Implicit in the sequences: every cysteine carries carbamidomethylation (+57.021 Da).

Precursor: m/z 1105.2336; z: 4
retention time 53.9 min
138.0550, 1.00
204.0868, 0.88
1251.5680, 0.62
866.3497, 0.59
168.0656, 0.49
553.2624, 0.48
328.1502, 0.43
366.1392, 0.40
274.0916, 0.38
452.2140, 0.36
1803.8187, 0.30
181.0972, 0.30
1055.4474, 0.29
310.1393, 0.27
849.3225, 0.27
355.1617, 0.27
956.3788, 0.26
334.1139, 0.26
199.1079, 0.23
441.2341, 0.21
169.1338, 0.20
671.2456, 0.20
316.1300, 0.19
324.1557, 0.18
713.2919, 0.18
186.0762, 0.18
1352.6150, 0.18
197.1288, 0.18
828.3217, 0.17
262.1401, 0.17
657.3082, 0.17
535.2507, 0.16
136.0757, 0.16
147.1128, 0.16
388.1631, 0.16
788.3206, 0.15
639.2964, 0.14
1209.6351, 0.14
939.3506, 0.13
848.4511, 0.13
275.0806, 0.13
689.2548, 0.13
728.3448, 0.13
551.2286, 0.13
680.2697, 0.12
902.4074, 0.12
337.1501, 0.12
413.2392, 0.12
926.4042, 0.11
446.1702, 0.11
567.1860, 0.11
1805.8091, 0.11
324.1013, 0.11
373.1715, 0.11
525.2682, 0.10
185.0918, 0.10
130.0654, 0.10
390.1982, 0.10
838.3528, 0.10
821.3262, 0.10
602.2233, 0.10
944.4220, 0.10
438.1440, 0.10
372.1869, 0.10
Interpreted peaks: [(147.1128, "y1"), (262.1401, "y2"), (390.1982, "y3"), (553.2624, "y4"), (713.2919, "y5"), (828.3217, "y6"), (956.3788, "y7"), (1055.4474, "y8"), (1251.5680, "y10"), (1352.6150, "y11"), (1803.8187, "y15"), (902.4074, "y15²⁺"), (316.1300, "b2"), (866.3497, "b6"), (372.1869, "y3-H2O"), (373.1715, "y3-NH3"), (535.2507, "y4-H2O"), (939.3506, "y7-NH3"), (849.3225, "b6-NH3"), (838.3528, "a6"), (310.1393, "PTE-H2O internal"), (324.1557, "EPP internal"), (328.1502, "PTE internal"), (337.1501, "PEQ-H2O internal"), (355.1617, "PEQ internal"), (388.1631, "CNI internal"), (438.1440, "YCN internal"), (441.2341, "PTEI internal"), (446.1702, "PSCT internal"), (452.2140, "PPEQ internal"), (551.2286, "YCNI internal"), (567.1860, "EYCN internal"), (657.3082, "PTEITD internal"), (136.0757, "imm(Y)")]
Proposed peptide: WEYCNIPSCTSSSVPTEITDASEPPEQTPVVQDCYQDK (highly likely)
Formula: C187H281N47O71S3
Explained intensity: 52%
Cleavages seen: 13 of 37
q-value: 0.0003
From protein: Plasminogen (PLG, A0A9L0SQ87)
Position in protein: 411-448
Protein's organism: Equus caballus
Measured neutral mass: 4416.905 Da
Residues whose order the peaks leave open: W1-E2, Y3-I6, P7-E23, P24-Q27, P29-V30

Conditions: The sample material stems from Equus caballus. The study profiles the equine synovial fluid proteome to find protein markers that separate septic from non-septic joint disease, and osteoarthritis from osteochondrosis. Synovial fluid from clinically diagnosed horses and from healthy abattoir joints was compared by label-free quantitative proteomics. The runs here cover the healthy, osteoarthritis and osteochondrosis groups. Experimental condition: material: synovial fluid; health: osteoarthritis; extract: ProteoMiner low-abundance protein enrichment, on-bead tryptic digest. Peptides were produced with trypsin as the protease. MS instrument: Q Exactive.